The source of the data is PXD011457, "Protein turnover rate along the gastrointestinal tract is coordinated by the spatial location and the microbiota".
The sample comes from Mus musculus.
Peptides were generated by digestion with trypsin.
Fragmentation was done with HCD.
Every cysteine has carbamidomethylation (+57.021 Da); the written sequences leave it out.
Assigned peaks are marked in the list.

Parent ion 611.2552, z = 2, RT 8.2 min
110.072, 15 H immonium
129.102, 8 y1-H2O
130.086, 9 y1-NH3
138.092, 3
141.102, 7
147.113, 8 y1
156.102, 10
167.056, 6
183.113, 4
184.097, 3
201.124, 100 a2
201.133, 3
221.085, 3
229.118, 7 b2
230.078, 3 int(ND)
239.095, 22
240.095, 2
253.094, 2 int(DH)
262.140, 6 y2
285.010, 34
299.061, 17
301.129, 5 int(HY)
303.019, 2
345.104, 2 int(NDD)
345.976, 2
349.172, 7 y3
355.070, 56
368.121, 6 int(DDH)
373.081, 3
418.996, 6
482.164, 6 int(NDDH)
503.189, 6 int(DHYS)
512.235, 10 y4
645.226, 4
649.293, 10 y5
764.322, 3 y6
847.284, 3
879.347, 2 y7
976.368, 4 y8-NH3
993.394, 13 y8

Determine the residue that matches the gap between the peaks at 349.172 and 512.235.
The residue mass of tyrosine (Y) is 163.063, which matches the gap of 163.063.

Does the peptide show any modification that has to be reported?
Modifications to report: none.

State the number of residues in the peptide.
10 residues long.

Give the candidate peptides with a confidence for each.
#1 DINDDHYSDK (prob. 99%)

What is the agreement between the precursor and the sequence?
Expected m/z 611.2546; deviation +1.1 ppm.